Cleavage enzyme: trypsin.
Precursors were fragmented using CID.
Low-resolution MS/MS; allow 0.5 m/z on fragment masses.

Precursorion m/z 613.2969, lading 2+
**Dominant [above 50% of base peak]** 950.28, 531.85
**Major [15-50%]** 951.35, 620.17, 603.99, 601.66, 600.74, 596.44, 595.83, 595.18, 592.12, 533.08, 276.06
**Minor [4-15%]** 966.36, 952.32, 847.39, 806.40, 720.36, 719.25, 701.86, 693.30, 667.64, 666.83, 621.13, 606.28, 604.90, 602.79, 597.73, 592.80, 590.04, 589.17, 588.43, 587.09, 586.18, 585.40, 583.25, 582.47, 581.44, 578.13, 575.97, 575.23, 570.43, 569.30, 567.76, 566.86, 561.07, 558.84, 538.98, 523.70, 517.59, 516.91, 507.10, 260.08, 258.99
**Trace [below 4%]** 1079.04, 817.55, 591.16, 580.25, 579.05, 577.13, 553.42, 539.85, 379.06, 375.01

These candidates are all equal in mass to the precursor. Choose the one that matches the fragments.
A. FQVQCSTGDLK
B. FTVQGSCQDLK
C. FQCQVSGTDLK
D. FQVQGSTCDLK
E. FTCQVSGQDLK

FQCQVSGTDLK, choice C.

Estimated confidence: confident, 99%
Interpreted peaks: 260.08 is y2, 375.01 is y3, 620.17 is y6, 719.25 is y7, 847.39 is y8, 950.28 is y9, 276.06 is b2, 379.06 is b3, 507.10 is b4, 606.28 is b5, 693.30 is b6, 966.36 is b9, 258.99 is b2-NH3, 589.17 is b5-NH3, 578.13 is a5, 603.99 is precursor-H2O²⁺, 621.13 is y6 iso1, 720.36 is y7 iso1, 951.35 is y9 iso1